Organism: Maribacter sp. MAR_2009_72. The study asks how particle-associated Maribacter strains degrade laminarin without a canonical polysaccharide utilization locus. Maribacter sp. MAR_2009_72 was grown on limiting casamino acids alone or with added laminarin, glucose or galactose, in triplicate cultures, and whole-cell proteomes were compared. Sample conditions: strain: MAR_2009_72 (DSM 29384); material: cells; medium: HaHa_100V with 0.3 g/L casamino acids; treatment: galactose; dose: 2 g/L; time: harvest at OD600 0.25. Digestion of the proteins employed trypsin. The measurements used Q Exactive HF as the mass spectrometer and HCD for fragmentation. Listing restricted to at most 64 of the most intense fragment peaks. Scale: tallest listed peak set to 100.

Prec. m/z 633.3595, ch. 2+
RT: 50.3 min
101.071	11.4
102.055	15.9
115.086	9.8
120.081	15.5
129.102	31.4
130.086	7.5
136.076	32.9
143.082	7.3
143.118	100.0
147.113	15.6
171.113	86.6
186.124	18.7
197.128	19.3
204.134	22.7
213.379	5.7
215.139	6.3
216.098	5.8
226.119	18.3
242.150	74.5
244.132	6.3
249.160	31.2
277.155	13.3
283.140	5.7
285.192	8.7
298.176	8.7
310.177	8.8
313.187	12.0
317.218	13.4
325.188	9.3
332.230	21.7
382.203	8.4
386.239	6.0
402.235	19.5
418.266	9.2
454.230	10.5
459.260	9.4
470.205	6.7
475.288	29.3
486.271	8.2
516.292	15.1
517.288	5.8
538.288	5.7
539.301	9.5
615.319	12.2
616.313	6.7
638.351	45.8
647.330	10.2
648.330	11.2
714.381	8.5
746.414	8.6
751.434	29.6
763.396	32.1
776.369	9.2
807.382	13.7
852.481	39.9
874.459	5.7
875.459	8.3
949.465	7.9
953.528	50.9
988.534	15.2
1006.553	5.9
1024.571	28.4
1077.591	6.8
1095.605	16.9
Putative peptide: GLAATTLYGTLGK
Certainty: 99%
Could also be: none
Formula: C57H96N14O18
Theoretical neutral mass: 1264.7027 Da
Mass error: +1.4 ppm
Matched intensity: 70%
Bonds covered: 11 of 12
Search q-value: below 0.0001
Measured neutral mass: 1264.704 Da
Identified fragments: 115.086 [internal AA-CO] | 129.102 [y1-H2O] | 130.086 [y1-NH3] | 136.076 [Imm-Y] | 143.082 [internal AA] | 143.118 [a2] | 147.113 [y1] | 171.113 [b2] | 186.124 [y2-H2O] | 197.128 [internal TL-H2O] | 204.134 [y2] | 215.139 [internal TL] | 226.119 [internal AAT-H2O] | 242.150 [b3] | 244.132 [internal AAT] | 249.160 [internal LY-CO] | 277.155 [internal LY] | 285.192 [a4] | 313.187 [b4] | 317.218 [y3] | 418.266 [y4] | 475.288 [y5] | 539.301 [y11-H2O++] | 638.351 [y6] | 751.434 [y7] | 852.481 [y8] | 953.528 [y9] | 1006.553 [y10-H2O] | 1024.571 [y10] | 1077.591 [y11-H2O] | 1095.605 [y11]
Probably mixed in: NFRYPEIAQEMGVQGR (3+, m/z 632.32): 516.292 [y5] | 647.330 [y6] | 776.369 [y7] | 807.382 [b6]